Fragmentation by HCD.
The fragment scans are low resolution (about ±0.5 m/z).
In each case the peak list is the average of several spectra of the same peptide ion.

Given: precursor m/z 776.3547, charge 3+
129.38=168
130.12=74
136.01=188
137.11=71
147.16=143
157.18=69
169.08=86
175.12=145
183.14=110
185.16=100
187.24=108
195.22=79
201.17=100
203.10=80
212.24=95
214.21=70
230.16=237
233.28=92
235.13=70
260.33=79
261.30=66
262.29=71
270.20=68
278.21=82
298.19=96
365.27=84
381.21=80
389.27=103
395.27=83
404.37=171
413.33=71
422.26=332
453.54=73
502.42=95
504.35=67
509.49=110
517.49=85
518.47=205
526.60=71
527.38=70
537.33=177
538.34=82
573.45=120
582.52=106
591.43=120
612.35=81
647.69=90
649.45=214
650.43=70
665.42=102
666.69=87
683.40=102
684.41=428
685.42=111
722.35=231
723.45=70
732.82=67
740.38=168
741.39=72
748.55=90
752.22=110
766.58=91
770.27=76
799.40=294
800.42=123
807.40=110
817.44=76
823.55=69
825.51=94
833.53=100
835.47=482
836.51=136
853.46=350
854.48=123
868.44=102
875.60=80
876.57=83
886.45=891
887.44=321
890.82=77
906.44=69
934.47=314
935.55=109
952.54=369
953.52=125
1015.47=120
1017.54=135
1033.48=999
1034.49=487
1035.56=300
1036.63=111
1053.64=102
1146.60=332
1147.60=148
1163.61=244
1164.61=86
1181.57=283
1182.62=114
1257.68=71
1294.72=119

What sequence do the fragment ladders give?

The precursor's neutral mass is 2326.042 Da, given m/z 776.3547 and charge 3+.

y series, C-terminal end first, starting from the mass of water plus a proton (19.018):
y1 147.16: +128.14 = K/Q
y2 278.21: +131.05 = M
y3 365.27: +87.06 = S
y4 422.26: +56.99 = G
y5 537.33: +115.07 = D
y6 684.41: +147.08 = F
y7 799.40: +114.99 = D
y8 886.45: +87.05 = S
y9 1033.48: +147.03 = F
y10 1146.60: +113.12 = L/I
Taking the last y ion from MH+ leaves 1180.45 = a gap of unknown composition

In the b series, reading runs from the N-terminus and begins at a proton (1.007):
b ion 187.24: +186.23 = maybe W, or A + D, or E + G, or S + V; order not shown
b ion 683.40: +496.16 = a gap of unknown composition
b ion 740.38: +56.98 = G
b ion 853.46: +113.08 = L/I
b ion 952.54: +99.08 = V
b ion 1053.64: +101.10 = T
b ion 1181.57: +127.93 = K/Q
b ion 1294.72: +113.15 = L/I

Combined: [186.23 Da][496.16 Da]GLVT(K/Q)LFSDFDGSM(K/Q). These steps give only the mass of each gap. I and L are not distinguished.

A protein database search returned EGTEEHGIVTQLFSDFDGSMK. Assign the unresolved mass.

186.23: EG, 186.064 by calculation
496.16: TEEH, 496.192 by calculation
The peptide's calculated mass is 2326.042 Da.

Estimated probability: 0.99
Assigned peaks: y1 (147.16), y2 (278.21), y3 (365.27), y3^2 (183.14), y4 (422.26), y5 (537.33), y6 (684.41), y7 (799.40), y8 (886.45), y9 (1033.48), y9^2 (517.49), y10 (1146.60), b2 (187.24), b6 (683.40), b7 (740.38), b8 (853.46), b9 (952.54), b10 (1053.64), b11 (1181.57), b11^2 (591.43), b12 (1294.72), y1-NH3 (130.12), y8-H2O (868.44), y9-H2O (1015.47), y11-NH3 (1257.68), b3-H2O (270.20), b6-H2O (665.42), b7-H2O (722.35), b8-H2O (835.47), b9-H2O (934.47), b10-H2O^2 (518.47), b11-H2O (1163.61), b11-H2O^2 (582.52), a4 (389.27), y5 iso1 (538.34), y6 iso1 (685.42), b7-H2O iso1 (723.45), b7 iso1 (741.39), y7 iso1 (800.42), b8-H2O iso1 (836.51), b8 iso1 (854.48), y8 iso1 (887.44), b9-H2O iso1 (935.55), y9 iso1 (1034.49), y10 iso1 (1147.60), b11-H2O iso1 (1164.61), b11 iso1 (1182.62)